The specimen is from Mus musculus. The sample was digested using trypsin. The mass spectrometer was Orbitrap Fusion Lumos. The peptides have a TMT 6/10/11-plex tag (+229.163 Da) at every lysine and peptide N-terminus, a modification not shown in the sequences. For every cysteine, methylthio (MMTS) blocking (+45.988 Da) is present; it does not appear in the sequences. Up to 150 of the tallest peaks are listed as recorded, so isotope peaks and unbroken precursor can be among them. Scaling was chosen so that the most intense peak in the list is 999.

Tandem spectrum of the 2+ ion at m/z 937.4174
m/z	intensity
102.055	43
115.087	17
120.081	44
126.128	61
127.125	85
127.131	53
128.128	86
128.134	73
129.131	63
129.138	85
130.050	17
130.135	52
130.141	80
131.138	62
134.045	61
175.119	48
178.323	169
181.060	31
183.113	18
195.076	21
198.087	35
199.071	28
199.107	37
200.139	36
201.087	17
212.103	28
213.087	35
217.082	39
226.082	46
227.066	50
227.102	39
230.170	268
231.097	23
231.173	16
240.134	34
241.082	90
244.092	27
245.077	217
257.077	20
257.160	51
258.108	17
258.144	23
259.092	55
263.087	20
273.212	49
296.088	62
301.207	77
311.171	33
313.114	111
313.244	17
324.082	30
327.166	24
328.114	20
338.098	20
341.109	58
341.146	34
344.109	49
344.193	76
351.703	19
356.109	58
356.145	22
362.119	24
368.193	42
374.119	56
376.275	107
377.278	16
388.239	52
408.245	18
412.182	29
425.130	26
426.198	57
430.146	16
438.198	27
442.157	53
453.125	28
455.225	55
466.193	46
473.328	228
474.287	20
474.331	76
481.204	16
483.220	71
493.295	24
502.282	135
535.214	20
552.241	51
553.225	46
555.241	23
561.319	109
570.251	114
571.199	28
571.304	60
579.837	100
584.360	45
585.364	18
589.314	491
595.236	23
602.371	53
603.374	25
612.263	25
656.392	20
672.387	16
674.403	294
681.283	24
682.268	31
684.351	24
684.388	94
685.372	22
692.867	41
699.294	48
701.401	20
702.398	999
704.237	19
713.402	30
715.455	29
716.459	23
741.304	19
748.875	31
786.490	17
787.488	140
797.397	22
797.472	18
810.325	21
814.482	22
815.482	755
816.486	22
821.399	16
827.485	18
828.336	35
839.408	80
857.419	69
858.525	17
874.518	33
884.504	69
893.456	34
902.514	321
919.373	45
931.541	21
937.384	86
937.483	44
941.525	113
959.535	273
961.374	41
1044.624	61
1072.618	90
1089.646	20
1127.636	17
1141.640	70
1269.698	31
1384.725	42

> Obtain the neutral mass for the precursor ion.
1872.820 Da; that is (m/z − 1.00728) times 2.

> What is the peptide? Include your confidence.
ASNSLISGLS[+79.9663]QDEED
Probability correct: 0.99

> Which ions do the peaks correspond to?
imm E (102.055), reporter ion (126.128), reporter ion (127.125), reporter ion (127.131), reporter ion (128.128), reporter ion (128.134), reporter ion (129.131), reporter ion (129.138), reporter ion (130.135), reporter ion (130.141), reporter ion (131.138), y1+ (134.045), intact tag (230.170), int. EE-CO (231.097), intact tag isotope (231.173), int. ISG-H2O (240.134), int. EE-H2O (241.082), int. QD (244.092), y2-H2O+ (245.077), int. ISG (258.144), int. EE (259.092), y2+ (263.087), a1+ (273.212), b1+ (301.207), y3-H2O+ (374.119), b2+ (388.239), a3+ (474.287), b3+ (502.282), a4+ (561.319), b4-H2O+ (571.304), b4+ (589.314), a5+ (674.403), b5-H2O+ (684.388), b5-NH3+ (685.372), b5+ (702.398), y6-H3PO4+ (704.237), a6+ (787.488), b6-H2O+ (797.472), b6+ (815.482), b6+ isotope (816.486), a7+ (874.518), b7-H2O+ (884.504), b7+ (902.514), a8+ (931.541), b8-H2O+ (941.525), b8+ (959.535), y9-H3PO4+ (961.374), a9+ (1044.624), b9+ (1072.618), b10-H3PO4+ (1141.640), b11-H3PO4+ (1269.698), b12-H3PO4+ (1384.725)

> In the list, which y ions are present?
y1 and y2.